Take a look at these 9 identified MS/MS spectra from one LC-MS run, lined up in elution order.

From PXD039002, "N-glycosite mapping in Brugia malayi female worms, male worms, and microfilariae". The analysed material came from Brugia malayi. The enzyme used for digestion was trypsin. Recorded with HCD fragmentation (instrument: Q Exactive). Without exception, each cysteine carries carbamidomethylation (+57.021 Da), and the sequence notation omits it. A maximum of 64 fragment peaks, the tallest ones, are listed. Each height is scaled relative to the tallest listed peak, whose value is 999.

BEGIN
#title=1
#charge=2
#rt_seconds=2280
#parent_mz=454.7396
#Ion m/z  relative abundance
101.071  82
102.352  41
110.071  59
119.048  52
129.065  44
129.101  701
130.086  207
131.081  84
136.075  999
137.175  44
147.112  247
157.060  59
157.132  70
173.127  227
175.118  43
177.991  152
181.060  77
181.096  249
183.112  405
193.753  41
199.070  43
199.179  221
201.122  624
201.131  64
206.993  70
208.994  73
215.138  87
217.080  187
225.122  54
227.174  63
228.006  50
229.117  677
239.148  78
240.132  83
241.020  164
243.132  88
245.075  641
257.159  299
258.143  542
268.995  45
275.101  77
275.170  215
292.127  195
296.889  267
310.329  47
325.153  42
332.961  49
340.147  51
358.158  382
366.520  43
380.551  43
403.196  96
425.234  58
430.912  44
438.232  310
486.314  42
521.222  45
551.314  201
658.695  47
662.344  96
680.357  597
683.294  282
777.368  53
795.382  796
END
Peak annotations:
101.071	immonium Q
129.101	y1-H2O
130.086	y1-NH3
136.075	immonium Y
147.112	y1
201.122	a2
215.138	internal EL-CO
217.080	internal DE-CO
225.122	internal EL-H2O
229.117	b2
243.132	internal EL
245.075	internal DE
257.159	y2-H2O
258.143	y2-NH3
275.170	y2
292.127	internal YQ
340.147	b3-H2O
358.158	b3
438.232	y3
521.222	internal DELY
551.314	y4
662.344	y5-H2O
680.357	y5
777.368	y6-H2O
795.382	y6
Sequences that fit:
1. LDELYQK (very strong, 99%)
Chemical formula: C41H65N9O14
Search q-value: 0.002

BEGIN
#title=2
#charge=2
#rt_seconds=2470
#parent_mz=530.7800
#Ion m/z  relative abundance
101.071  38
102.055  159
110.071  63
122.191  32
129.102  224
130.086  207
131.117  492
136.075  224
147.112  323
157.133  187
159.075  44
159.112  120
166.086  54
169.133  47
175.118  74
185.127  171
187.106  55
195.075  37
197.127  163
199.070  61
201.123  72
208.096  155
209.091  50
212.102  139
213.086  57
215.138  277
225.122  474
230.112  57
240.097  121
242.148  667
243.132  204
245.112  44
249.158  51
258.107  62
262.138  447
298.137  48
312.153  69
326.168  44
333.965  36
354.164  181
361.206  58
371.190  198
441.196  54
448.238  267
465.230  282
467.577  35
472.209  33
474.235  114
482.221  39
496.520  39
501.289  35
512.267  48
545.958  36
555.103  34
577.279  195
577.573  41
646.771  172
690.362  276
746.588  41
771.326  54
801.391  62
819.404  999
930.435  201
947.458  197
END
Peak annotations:
101.071	immonium Q
102.055	immonium E
129.102	y1-H2O
130.086	y1-NH3
147.112	y1
159.112	internal SV-CO
187.106	internal SV
215.138	internal EL-CO
225.122	b2-NH3
230.112	internal QE-CO
240.097	internal QE-H2O
242.148	b2
243.132	internal EL
245.112	y2-NH3
258.107	internal QE
262.138	y2
354.164	b3-NH3
361.206	y3
371.190	b3
448.238	y4
465.230	y8-H2O++
474.235	y8++
577.279	y5
690.362	y6
801.391	y7-H2O
819.404	y7
930.435	y8-NH3
947.458	y8
Sequences that fit:
1. IQELESVDK (very strong, 99%)
Chemical formula: C45H77N11O18
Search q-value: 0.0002
Organism: Brugia malayi

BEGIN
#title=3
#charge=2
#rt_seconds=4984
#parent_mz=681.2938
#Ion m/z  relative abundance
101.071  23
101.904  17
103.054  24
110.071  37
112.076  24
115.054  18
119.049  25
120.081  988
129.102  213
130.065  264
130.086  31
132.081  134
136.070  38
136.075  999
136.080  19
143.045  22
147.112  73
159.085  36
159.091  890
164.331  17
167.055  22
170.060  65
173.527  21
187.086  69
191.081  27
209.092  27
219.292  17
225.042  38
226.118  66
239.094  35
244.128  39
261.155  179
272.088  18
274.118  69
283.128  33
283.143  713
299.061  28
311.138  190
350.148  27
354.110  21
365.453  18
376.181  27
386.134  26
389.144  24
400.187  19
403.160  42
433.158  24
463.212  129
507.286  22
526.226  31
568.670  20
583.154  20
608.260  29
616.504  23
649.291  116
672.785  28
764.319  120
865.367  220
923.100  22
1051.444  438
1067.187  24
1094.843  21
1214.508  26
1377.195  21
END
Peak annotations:
120.081	immonium F
129.102	y1-H2O
130.086	y1-NH3
136.075	immonium Y
147.112	y1
159.091	immonium W
244.128	y2-NH3
261.155	y2
274.118	internal WS
283.143	a2
311.138	b2
350.148	internal YW
376.181	y3
389.144	internal DWS
403.160	internal WTD
463.212	y4
526.226	y8++
649.291	y5
764.319	y6
865.367	y7
1051.444	y8
1214.508	y9
Sequences that fit:
1. FYWTDWSDNK (very strong, 99%)
Chemical formula: C65H80N14O19
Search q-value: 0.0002
Organism: Brugia malayi

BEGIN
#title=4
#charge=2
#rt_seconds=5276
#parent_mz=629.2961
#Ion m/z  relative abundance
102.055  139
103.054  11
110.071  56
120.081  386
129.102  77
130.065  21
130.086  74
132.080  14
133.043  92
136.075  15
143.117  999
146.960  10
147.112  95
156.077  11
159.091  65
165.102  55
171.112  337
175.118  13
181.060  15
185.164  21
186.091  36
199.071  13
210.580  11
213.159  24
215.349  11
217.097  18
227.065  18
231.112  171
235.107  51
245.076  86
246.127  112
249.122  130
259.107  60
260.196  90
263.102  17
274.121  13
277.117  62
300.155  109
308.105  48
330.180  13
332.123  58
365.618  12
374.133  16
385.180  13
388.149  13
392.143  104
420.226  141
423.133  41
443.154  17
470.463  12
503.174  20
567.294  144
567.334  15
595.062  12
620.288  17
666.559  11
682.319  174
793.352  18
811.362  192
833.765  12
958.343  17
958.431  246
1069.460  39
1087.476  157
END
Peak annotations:
102.055	immonium E
120.081	immonium F
129.102	y1-H2O
130.086	y1-NH3
133.043	immonium C(cam)
143.117	a2
147.112	y1
171.112	b2
227.065	internal ED-H2O
235.107	internal DF-CO
245.076	internal ED
246.127	internal CL-CO
249.122	internal EF-CO
259.107	internal EF-H2O
260.196	y2
263.102	internal DF
274.121	internal CL
277.117	internal EF
300.155	b3
308.105	internal FC
374.133	internal FED-H2O
392.143	internal FED
420.226	y3
423.133	internal DFC
567.294	y4
620.288	parent-H2O++
682.319	y5
793.352	y6-H2O
811.362	y6
958.431	y7
1069.460	y8-H2O
1087.476	y8
Sequences that fit:
1. GIEFEDFCLK (very strong, 99%)
Chemical formula: C57H84N12O18S
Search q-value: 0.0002
Organism: Brugia malayi

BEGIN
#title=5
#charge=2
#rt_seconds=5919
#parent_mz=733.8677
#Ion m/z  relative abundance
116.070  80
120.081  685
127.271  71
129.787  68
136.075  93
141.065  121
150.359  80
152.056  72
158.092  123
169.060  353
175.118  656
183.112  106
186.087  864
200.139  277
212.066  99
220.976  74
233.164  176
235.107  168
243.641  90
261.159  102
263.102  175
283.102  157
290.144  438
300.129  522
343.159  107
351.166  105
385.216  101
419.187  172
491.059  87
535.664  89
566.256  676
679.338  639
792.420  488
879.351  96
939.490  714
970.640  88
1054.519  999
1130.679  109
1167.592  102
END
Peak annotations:
120.081	immonium F
158.092	a2
169.060	b2-NH3
175.118	y1
186.087	b2
233.164	internal FI-CO
235.107	internal DF-CO
261.159	internal FI
263.102	internal DF
283.102	b3-NH3
290.144	y2
300.129	b3
343.159	internal NLD
419.187	y3
566.256	y4
679.338	y5
792.420	y6
939.490	y7
1054.519	y8
1167.592	y9
Sequences that fit:
1. ANNLDFIIFEDR (very strong, 99%)
Chemical formula: C66H99N17O21
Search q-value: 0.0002
Organism: Brugia malayi

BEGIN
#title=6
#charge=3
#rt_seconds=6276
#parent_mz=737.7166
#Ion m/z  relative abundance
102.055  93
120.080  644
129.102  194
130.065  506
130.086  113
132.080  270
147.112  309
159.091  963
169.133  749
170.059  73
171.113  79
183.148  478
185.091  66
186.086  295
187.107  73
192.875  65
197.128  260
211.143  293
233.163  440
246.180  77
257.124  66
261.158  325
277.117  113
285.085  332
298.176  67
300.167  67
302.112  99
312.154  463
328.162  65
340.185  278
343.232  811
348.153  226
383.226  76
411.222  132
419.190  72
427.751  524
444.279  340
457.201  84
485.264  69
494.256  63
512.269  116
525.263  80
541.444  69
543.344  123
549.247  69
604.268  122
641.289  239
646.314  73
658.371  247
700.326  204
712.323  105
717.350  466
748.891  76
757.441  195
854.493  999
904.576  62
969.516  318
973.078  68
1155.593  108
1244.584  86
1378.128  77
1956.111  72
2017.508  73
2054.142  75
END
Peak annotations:
102.055	immonium E
120.080	immonium F
129.102	y1-H2O
130.086	y1-NH3
147.112	y1
159.091	immonium W
169.133	internal PV-CO
183.148	internal PI-CO
186.086	internal AN
197.128	internal PV
211.143	internal PI
233.163	a2
246.180	y2
257.124	internal AAN
261.158	b2
277.117	internal FE
298.176	internal VTP
302.112	internal WD
312.154	internal DPV
328.162	internal AANA
340.185	internal PIE
343.232	y3
348.153	internal FEA
411.222	internal APIE
419.190	internal FEAA
427.751	y8++
444.279	y4
485.264	y9++
512.269	internal PVDVT
543.344	y5
641.289	internal PIEWD
646.314	b6
658.371	y6
700.326	b7-NH3
717.350	b7
757.441	y7
854.493	y8
969.516	y9
1155.593	y10
Sequences that fit:
1. IFEAANAPIEWDPVDVTPVK (very strong, 99%)
Chemical formula: C103H155N23O31
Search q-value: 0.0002

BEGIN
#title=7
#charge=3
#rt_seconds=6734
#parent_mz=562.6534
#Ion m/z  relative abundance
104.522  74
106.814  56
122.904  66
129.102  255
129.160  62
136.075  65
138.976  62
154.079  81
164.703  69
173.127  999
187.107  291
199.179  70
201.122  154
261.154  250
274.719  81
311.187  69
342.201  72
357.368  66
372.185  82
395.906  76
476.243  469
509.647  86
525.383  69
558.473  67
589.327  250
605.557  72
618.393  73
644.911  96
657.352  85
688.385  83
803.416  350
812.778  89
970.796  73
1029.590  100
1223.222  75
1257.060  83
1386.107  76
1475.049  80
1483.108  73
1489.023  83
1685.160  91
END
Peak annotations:
129.102	y1-H2O
173.127	a2
201.122	b2
261.154	y2
342.201	internal LID
372.185	y3-NH3
476.243	y4
589.327	y5
657.352	b8
803.416	y7
1029.590	y9
Sequences that fit:
1. SLSGVGGVLIDVLSQNK (strong, 90%)
Chemical formula: C73H128N20O25
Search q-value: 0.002

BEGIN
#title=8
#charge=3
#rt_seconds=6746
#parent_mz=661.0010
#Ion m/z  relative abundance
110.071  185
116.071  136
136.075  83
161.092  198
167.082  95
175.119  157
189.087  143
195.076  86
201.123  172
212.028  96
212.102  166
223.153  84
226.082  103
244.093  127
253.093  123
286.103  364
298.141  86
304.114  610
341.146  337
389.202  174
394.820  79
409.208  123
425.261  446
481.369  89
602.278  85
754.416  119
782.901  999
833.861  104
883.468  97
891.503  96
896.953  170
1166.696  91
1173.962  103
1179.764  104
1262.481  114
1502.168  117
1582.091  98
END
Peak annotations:
110.071	immonium H
161.092	a2
175.119	y1
189.087	b2
212.102	internal PN
226.082	internal NE-H2O
244.093	internal NE
253.093	internal DH
286.103	b3-H2O
304.114	b3
341.146	internal PNE
425.261	y3
754.416	y6
782.901	y13++
896.953	y15++
Sequences that fit:
1. TSDIPNELLEDITDHIR (strong, 90%)
Chemical formula: C84H137N23O32
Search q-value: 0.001
Organism: Brugia malayi

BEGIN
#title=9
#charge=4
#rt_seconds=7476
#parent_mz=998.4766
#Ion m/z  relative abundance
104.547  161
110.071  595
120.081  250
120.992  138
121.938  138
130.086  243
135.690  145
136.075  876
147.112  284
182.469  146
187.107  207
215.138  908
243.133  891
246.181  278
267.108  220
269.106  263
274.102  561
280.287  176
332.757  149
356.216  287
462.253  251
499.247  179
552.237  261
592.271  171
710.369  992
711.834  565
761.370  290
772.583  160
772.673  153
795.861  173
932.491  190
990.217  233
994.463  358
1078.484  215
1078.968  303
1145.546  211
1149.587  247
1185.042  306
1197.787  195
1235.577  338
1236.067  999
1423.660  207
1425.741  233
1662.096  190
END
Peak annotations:
110.071	immonium H
120.081	immonium F
130.086	y1-NH3
136.075	immonium Y
147.112	y1
215.138	a2
243.133	b2
246.181	y2
267.108	internal EH
269.106	internal MH
274.102	internal TGD
356.216	b3
462.253	y4
710.369	y6
711.834	b13++
761.370	b14++
1149.587	b10
1185.042	y21++
1235.577	y22++
Sequences that fit:
1. ELLIEHVDAETGDVTTLDNVMHGLEDGDYVTFSEVK (strong, 90%)
Chemical formula: C173H268N42O64S
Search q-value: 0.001